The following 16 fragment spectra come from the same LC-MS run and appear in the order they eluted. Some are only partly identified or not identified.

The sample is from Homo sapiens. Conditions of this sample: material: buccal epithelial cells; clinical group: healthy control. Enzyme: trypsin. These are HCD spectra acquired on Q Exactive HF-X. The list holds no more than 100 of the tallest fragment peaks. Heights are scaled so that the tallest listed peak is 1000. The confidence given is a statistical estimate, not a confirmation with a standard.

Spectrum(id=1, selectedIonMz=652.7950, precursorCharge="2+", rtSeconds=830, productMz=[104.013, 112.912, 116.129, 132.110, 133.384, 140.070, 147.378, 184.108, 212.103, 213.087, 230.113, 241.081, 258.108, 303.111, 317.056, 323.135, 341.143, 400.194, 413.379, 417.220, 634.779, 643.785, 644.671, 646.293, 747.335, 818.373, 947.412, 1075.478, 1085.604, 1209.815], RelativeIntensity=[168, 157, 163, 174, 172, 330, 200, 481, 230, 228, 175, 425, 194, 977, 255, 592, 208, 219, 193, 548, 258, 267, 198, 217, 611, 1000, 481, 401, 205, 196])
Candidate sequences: {"QTQEATNDQNR": "secure"}
Identified fragments: y_3 (417.220), y_5 (646.293), y_6 (747.335), y_7 (818.373), y_8 (947.412), y_9 (1075.478), b_2 (230.113), y_3-NH3 (400.194), b_2-H2O (212.103), b_2-NH3 (213.087), b_3-NH3 (341.143), prec-H2O^2 (643.785), int QE (258.108)

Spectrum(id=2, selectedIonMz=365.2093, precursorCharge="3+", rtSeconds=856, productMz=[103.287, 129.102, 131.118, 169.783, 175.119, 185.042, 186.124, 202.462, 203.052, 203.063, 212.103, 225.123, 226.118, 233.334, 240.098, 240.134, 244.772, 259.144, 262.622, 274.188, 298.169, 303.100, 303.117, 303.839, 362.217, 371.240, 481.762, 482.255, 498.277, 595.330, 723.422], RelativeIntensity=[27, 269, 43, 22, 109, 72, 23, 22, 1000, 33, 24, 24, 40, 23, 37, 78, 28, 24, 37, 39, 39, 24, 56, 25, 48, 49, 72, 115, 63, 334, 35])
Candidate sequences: {"LQEKPSHVR": "secure"}
Identified fragments: y_1 (175.119), y_2 (274.188), y_4 (498.277), y_5 (595.330), y_5^2 (298.169), y_6 (723.422), y_6^2 (362.217), y_8-H2O^2 (481.762), b_2-NH3 (225.123)

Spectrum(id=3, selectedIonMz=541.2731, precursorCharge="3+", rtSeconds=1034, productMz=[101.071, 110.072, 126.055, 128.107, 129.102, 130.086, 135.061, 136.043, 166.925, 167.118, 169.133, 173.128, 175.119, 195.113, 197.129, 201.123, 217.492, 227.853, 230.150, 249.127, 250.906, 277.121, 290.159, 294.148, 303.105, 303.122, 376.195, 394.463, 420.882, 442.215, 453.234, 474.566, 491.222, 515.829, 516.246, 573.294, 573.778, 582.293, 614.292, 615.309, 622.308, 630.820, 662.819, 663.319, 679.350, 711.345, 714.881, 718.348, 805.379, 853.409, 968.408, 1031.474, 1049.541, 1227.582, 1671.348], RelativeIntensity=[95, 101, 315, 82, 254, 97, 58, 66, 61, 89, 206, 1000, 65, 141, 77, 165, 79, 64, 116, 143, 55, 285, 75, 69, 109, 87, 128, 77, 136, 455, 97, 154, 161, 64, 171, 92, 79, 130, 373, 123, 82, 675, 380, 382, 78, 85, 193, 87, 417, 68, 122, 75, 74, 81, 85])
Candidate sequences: {"TVPPPVNTHQEQM[+15.9949]K": "probable"}
Identified fragments: y_2 (294.148), y_10 (1227.582), y_10^2 (614.292), y_11^2 (662.819), y_11^3 (442.215), y_12^2 (711.345), y_12^3 (474.566), b_2 (201.123), y_1-H2O (129.102), y_1-NH3 (130.086), y_2-CH4SO (230.150), y_2-NH3 (277.121), y_5-CH4SO (615.309), y_10-CH4SO^2 (582.293), y_11-CH4SO^2 (630.820), y_12-CH4SO^2 (679.350), a_2 (173.128), immonium Q (101.071), immonium H (110.072), y_11^2 isotope (663.319)

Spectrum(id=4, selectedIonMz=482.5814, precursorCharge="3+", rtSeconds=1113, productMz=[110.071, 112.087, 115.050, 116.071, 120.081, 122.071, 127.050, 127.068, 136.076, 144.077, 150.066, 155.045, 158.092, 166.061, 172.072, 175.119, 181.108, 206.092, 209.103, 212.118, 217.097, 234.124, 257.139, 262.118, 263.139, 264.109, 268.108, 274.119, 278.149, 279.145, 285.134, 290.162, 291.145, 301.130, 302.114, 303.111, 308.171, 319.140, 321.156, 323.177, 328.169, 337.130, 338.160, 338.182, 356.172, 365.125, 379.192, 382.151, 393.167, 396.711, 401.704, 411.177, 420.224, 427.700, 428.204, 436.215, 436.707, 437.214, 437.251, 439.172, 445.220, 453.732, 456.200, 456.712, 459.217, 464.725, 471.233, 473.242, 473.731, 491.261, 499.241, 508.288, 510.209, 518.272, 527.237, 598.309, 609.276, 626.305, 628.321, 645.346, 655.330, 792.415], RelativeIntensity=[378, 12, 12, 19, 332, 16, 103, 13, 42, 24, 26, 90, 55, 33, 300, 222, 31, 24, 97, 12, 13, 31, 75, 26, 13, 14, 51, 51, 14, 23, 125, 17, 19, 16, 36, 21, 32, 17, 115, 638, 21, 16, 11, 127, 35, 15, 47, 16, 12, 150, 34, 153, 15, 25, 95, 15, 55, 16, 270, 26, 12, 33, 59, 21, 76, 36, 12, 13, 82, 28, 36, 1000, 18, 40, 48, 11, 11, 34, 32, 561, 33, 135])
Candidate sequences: {"VFQNRFSTQYR": "favoured"}
Identified fragments: y_1 (175.119), y_2 (338.182), b_5 (645.346), b_5^2 (323.177), b_6 (792.415), b_6^2 (396.711), y_1-NH3 (158.092), y_2-NH3 (321.156), b_4-H2O (471.233), b_5-NH3 (628.321), immonium R-NH3 (112.087), immonium F (120.081), immonium Y (136.076)

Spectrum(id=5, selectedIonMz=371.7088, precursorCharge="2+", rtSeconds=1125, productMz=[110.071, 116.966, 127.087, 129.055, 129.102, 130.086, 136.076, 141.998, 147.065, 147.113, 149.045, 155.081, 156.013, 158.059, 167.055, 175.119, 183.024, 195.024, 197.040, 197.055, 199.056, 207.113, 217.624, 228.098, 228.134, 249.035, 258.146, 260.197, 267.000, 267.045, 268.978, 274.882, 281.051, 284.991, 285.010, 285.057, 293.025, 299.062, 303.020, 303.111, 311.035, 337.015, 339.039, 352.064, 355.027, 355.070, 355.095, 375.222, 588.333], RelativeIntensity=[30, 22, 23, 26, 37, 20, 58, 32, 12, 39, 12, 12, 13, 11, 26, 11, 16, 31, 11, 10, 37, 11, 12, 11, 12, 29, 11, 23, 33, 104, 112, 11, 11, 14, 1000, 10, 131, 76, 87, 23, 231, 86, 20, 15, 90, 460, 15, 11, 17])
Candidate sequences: {"GPNVDLK": "probable"}
Identified fragments: y_1 (147.113), y_2 (260.197), y_3 (375.222), y_5 (588.333), b_2 (155.081), y_1-H2O (129.102), y_1-NH3 (130.086), a_2 (127.087)

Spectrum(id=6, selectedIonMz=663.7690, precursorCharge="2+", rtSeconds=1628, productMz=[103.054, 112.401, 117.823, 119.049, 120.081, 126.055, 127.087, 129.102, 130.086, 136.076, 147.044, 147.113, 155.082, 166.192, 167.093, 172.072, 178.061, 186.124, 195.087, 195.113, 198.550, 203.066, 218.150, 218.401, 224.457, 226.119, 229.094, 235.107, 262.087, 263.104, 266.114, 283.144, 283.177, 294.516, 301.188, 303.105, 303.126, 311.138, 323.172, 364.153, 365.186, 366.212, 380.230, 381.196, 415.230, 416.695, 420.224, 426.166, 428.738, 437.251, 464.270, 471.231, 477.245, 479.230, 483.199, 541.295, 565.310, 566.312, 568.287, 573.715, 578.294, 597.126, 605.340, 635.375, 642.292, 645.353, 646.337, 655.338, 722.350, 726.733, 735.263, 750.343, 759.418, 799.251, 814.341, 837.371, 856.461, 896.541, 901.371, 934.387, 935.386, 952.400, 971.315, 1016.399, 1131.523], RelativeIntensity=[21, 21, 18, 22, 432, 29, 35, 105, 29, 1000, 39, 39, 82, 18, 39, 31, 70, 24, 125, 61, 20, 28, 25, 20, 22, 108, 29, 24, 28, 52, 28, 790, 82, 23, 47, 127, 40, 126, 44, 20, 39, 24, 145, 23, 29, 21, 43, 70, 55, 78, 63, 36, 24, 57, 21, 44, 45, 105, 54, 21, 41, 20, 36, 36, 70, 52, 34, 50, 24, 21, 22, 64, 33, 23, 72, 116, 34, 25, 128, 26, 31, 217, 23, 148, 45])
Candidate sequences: {"YFDSGDYNM[+15.9949]AK": "secure"}
Identified fragments: y_1 (147.113), y_2 (218.150), y_3 (365.186), y_4 (479.230), y_5 (642.292), y_7 (814.341), y_8 (901.371), y_9 (1016.399), b_2 (311.138), b_3 (426.166), y_1-H2O (129.102), y_1-NH3 (130.086), y_3-CH4SO (301.188), y_4-CH4SO (415.230), y_5-CH4SO (578.294), y_7-CH4SO (750.343), y_8-CH4SO (837.371), y_9-CH4SO (952.400), a_2 (283.144), int DS (203.066), int FD-CO (235.107), int NM[+15.9949] (262.087), int FD (263.104), immonium F (120.081), immonium Y (136.076)

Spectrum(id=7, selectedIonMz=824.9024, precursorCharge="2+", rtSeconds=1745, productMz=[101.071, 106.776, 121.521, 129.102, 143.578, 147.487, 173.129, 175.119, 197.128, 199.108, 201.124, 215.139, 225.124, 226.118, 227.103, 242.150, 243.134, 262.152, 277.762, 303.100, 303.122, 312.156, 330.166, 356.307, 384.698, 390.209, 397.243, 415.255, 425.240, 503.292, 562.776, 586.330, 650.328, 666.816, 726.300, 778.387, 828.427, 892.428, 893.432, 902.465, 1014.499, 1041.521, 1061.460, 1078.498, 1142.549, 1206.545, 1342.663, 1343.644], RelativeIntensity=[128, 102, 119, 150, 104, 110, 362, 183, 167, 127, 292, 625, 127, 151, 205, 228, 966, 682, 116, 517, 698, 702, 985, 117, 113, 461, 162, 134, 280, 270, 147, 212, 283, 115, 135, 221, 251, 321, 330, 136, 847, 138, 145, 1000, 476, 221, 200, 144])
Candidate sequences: {"LESLQGENQM[+15.9949]LQSR": "secure"}
Identified fragments: y_1 (175.119), y_2 (262.152), y_3 (390.209), y_4 (503.292), y_5 (650.328), y_6 (778.387), y_7 (892.428), y_9 (1078.498), y_10 (1206.545), b_2 (243.134), b_3 (330.166), y_5-CH4SO (586.330), y_7-CH4SO (828.427), y_9-CH4SO (1014.499), y_9-NH3 (1061.460), y_10-CH4SO (1142.549), y_12-CH4SO (1342.663), b_2-H2O (225.124), b_3-H2O (312.156), b_4-H2O (425.240), a_2 (215.139), int SL-CO (173.129), int SL (201.124), int LQ (242.150), immonium Q (101.071), y_7 isotope (893.432)

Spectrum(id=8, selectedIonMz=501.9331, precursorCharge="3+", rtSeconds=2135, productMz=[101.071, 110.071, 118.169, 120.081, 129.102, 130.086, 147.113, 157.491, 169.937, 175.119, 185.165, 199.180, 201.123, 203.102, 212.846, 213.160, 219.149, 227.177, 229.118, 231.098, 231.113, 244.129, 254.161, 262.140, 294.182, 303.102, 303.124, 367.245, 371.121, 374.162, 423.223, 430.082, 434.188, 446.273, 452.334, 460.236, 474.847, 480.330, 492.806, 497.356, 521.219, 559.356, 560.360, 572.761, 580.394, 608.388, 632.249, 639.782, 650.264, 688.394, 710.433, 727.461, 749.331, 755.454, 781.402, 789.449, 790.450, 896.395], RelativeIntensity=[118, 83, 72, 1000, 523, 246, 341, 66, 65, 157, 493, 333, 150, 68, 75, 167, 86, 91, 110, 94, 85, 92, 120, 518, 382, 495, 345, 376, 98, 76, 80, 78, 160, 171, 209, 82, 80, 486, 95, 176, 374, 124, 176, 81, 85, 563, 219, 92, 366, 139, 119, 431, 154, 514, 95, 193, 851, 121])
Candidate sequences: {"RPIIQFVESGDDK": "secure"}
Identified fragments: y_1 (147.113), y_2 (262.140), y_4 (434.188), y_5 (521.219), y_6 (650.264), y_7 (749.331), y_8 (896.395), b_2 (254.161), b_3 (367.245), b_4 (480.330), b_5 (608.388), b_6 (755.454), y_1-H2O (129.102), y_1-NH3 (130.086), y_2-H2O (244.129), y_6-H2O (632.249), b_3-H2O^2 (175.119), a_4 (452.334), a_5 (580.394), a_6 (727.461), int II-CO (199.180), int VE-CO (201.123), int II (227.177), int VE (229.118), immonium Q (101.071), immonium F (120.081)
Probably co-isolated: VLTEIIASR, charge 2, m/z 501.30; its peaks: b_2 (213.160), y_4 (446.273), y_5 (559.356), y_6 (688.394), y_7 (789.449)

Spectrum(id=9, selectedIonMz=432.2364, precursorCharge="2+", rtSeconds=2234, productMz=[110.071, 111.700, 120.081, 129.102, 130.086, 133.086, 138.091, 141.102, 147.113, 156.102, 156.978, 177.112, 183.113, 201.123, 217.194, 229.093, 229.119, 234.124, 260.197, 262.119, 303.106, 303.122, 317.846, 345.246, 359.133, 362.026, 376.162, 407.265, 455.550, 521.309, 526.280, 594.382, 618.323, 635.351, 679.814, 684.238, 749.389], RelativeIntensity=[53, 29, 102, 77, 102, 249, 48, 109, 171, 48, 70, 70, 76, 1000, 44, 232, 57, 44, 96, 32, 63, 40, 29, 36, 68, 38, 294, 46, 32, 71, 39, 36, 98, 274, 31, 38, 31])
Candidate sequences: {"DLNNFIK": "secure"}
Identified fragments: y_1 (147.113), y_2 (260.197), y_3 (407.265), y_4 (521.309), y_5 (635.351), b_2 (229.119), y_1-H2O (129.102), y_1-NH3 (130.086), y_5-NH3 (618.323), a_2 (201.123), int NN (229.093), int NF-CO (234.124), int NF (262.119), int NNF (376.162), immonium F (120.081)

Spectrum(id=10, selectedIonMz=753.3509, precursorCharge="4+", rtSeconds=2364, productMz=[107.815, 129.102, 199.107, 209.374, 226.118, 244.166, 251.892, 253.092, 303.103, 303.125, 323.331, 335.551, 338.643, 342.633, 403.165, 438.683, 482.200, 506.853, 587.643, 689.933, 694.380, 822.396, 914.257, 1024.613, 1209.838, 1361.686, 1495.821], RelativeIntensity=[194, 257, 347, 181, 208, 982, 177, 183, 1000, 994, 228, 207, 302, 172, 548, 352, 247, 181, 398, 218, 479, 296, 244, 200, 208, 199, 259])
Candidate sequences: {"DHSHQAEASSDSIFHSQGTPNSFTVVPK": "probable"}
Identified fragments: y_2 (244.166), b_2 (253.092), b_5^2 (303.125), b_6^2 (338.643), b_7^2 (403.165), b_8^2 (438.683), b_9^2 (482.200), y_1-H2O (129.102), int TP (199.107)

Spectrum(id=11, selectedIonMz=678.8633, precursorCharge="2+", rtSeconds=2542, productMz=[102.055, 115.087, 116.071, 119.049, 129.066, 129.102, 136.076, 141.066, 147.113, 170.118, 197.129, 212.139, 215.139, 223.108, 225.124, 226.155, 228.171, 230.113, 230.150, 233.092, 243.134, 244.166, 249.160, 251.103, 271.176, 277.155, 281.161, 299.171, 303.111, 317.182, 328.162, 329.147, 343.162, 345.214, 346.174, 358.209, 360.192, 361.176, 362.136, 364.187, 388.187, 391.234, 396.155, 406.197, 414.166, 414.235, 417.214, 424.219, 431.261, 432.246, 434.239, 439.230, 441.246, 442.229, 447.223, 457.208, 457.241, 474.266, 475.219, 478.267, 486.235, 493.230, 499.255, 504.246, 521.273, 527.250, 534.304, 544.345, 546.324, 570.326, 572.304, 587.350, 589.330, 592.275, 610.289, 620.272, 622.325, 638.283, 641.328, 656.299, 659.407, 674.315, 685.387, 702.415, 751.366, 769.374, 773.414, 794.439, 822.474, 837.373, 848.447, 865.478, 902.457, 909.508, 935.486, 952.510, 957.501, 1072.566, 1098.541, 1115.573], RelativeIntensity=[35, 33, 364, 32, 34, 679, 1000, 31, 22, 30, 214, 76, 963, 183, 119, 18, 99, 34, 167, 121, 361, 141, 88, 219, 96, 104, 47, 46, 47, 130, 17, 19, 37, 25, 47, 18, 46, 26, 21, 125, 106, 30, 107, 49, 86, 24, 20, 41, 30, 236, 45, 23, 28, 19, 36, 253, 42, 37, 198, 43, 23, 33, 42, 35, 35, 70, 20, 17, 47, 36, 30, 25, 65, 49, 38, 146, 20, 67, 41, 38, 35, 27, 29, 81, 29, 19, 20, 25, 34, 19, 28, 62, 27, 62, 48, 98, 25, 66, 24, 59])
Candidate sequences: {"ELYSYLRSTKP": "secure"}
Identified fragments: y_1 (116.071), y_2 (244.166), y_3 (345.214), y_4 (432.246), b_2 (243.134), b_3 (406.197), b_4 (493.230), b_5 (656.299), b_6 (769.374), y_2-H2O (226.155), y_4-H2O (414.235), b_2-H2O (225.124), b_3-H2O (388.187), b_4-H2O (475.219), b_5-H2O (638.283), b_6-H2O (751.366), a_1 (102.055), a_2 (215.139), int TK-H2O (212.139), int YS-CO (223.108), int TK (230.150), int YS-H2O (233.092), int LY-CO (249.160), int YS (251.103), int LY (277.155), int STK-H2O (299.171), int STK (317.182), int LYS-H2O (346.174), int LYS (364.187), int YSY-H2O (396.155), int YSY (414.166), int LYSY (527.250), immonium Y (136.076)
Probably co-isolated: LNDLEDALQQAK, charge 2, m/z 679.35; its peaks: y_1 (147.113), b_3 (343.162), y_4 (474.266), y_5 (587.350), y_7 (773.414), y_8 (902.457)

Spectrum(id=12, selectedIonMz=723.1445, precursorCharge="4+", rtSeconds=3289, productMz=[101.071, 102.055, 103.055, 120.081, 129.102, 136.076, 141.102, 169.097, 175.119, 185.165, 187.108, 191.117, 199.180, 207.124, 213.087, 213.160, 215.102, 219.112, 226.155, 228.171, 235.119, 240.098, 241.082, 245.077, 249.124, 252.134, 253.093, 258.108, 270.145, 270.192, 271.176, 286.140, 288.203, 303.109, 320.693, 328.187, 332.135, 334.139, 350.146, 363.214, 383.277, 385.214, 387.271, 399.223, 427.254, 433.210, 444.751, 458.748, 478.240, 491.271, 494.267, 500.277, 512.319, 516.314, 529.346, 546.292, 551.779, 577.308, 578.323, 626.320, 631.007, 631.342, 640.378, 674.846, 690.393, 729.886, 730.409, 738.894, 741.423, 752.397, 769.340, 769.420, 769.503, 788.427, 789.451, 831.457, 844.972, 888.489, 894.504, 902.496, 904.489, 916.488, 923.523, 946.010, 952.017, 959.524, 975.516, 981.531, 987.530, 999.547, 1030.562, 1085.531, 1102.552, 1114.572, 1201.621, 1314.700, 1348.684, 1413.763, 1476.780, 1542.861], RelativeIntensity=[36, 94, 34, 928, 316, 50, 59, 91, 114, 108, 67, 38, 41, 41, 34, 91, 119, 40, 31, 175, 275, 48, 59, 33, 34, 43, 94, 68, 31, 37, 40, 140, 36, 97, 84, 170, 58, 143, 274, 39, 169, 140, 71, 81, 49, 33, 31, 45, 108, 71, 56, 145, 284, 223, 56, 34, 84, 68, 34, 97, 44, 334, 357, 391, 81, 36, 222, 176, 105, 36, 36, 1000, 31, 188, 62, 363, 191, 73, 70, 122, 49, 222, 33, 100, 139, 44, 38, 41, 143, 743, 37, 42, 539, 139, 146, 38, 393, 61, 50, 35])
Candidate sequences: {"RLLEQEFADVIVKPHDPATVDEVLR": "secure"}
Identified fragments: y_1 (175.119), y_2 (288.203), y_3 (387.271), y_4 (516.314), y_5 (631.342), y_6 (730.409), y_7 (831.457), y_8 (902.496), y_9 (999.547), y_9^2 (500.277), y_10 (1114.572), y_11^2 (626.320), y_12 (1348.684), y_12^2 (674.846), y_13 (1476.780), y_13^2 (738.894), y_14^2 (788.427), y_15^2 (844.972), y_16^2 (894.504), y_17^2 (952.017), b_2 (270.192), b_3 (383.277), b_4 (512.319), b_5 (640.378), b_5^2 (320.693), b_6 (769.420), b_6^2 (385.214), b_7 (916.488), b_7^2 (458.748), b_8 (987.530), b_8^2 (494.267), b_9 (1102.552), b_9^2 (551.779), b_10 (1201.621), b_11 (1314.700), b_12 (1413.763), b_15^2 (888.489), b_16^2 (946.010), b_16^3 (631.007), y_2-NH3 (271.176), y_9-H2O (981.531), y_9-H2O^2 (491.271), y_13-H2O^2 (729.886), b_6-NH3 (752.397), b_9-NH3 (1085.531), a_6 (741.423), int PA-CO (141.102), int PA (169.097), int VI-CO (185.165), int DV-CO (187.108), int FA-CO (191.117), int PH-CO (207.124), int DP (213.087), int VI (213.160), int DV (215.102), int FA (219.112), int KP (226.155), int VK (228.171), int PH (235.119), int EQ-H2O (240.098), int DE (245.077), int PAT-H2O (252.134), int HD (253.093), int EQ (258.108), int PAT (270.145), int ADV (286.140), int DVI (328.187), int FAD (334.139), int PHD (350.146), int KPH (363.214), int ADVI (399.223), int DVIV (427.254), int FADV (433.210), int KPHD (478.240), immonium Q (101.071), immonium E (102.055), immonium F (120.081)

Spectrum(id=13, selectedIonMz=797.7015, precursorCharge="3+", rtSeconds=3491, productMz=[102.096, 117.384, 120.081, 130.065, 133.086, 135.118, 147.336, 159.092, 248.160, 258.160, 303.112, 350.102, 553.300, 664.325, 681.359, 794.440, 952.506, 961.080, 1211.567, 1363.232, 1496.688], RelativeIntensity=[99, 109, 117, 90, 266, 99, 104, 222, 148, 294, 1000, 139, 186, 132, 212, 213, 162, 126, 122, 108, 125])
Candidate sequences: {"WVSTSVESM[+15.9949]DWDSAIQTGFTK": "probable"}
Identified fragments: y_2 (248.160), y_5 (553.300), y_6 (681.359), y_7 (794.440), y_9 (952.506), y_6-NH3 (664.325), a_2 (258.160), int SM[+15.9949]D (350.102), immonium F (120.081), immonium W (159.092)

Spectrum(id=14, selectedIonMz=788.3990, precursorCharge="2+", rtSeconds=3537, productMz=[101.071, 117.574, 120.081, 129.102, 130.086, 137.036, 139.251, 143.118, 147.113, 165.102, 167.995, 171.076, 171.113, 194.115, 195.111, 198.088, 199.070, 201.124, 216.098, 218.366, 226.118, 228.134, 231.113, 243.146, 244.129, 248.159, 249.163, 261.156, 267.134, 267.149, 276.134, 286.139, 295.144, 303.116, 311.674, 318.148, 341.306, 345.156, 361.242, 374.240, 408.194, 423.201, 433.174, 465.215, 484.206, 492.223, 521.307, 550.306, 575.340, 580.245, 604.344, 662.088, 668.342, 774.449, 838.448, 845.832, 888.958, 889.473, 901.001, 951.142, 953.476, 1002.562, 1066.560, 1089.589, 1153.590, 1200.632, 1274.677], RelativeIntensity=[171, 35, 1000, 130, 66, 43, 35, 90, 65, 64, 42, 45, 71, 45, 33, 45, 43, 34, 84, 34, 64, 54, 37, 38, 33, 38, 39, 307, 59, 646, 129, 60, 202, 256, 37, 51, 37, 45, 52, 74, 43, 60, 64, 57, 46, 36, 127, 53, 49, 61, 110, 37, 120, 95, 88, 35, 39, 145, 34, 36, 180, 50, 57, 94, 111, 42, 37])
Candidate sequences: {"FFQSLDGIM[+15.9949]FINK": "secure"}
Identified fragments: y_1 (147.113), y_2 (261.156), y_3 (374.240), y_4 (521.307), y_5 (668.342), y_7 (838.448), y_8 (953.476), y_9 (1066.560), y_10 (1153.590), b_2 (295.144), b_3 (423.201), y_1-H2O (129.102), y_1-NH3 (130.086), y_2-H2O (243.146), y_2-NH3 (244.129), y_5-CH4SO (604.344), y_7-CH4SO (774.449), y_8-CH4SO (889.473), y_9-CH4SO (1002.562), y_10-CH4SO (1089.589), b_4-H2O (492.223), a_2 (267.149), int GI-CO (143.118), int GI (171.113), int QS-H2O (198.088), int SL (201.124), int QS (216.098), int IN (228.134), int FQ (276.134), int LDG (286.139), int GIM[+15.9949] (318.148), int IM[+15.9949]F (408.194), int DGIM[+15.9949] (433.174), int GIM[+15.9949]F (465.215), immonium Q (101.071), immonium F (120.081)

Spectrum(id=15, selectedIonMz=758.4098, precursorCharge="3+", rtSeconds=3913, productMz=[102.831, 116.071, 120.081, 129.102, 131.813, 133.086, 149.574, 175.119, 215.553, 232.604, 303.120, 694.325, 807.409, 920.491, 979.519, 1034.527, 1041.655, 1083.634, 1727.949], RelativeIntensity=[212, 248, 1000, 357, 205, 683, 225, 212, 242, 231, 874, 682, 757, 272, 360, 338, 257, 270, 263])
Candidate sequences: {"LFSKPTYAAFINLLNNYQR": "probable"}
Identified fragments: y_1 (175.119), y_5 (694.325), y_6 (807.409), y_7 (920.491), y_8 (1034.527), b_9 (979.519), immonium F (120.081)

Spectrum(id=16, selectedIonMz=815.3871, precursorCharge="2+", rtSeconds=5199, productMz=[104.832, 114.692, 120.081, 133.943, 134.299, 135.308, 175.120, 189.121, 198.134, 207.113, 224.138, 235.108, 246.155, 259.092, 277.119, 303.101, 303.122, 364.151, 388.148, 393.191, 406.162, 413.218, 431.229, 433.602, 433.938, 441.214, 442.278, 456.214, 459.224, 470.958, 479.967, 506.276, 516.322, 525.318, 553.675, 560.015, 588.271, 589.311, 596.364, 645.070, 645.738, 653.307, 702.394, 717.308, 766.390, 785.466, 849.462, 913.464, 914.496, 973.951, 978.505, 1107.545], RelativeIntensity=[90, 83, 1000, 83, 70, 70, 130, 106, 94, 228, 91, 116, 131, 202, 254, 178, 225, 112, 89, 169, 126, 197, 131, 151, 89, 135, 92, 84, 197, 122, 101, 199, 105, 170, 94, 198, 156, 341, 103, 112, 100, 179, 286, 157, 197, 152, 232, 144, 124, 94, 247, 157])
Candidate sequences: {"[-17.0265]-QLSFEEFIM[+15.9949]LM[+15.9949]AR": "secure"}
Identified fragments: y_1 (175.120), y_2 (246.155), y_3 (393.191), y_4 (506.276), y_5 (653.307), y_6 (766.390), y_7 (913.464), b_4 (459.224), b_5 (588.271), b_6 (717.308), y_4-CH4SO (442.278), y_5-CH4SO (589.311), y_6-CH4SO (702.394), y_7-CH4SO (849.462), y_8-CH4SO (978.505), y_9-CH4SO (1107.545), b_2-H2O (207.113), b_4-H2O (441.214), a_4 (431.229), int SFE (364.151), int FEE-H2O (388.148), int FEE (406.162), immonium F (120.081)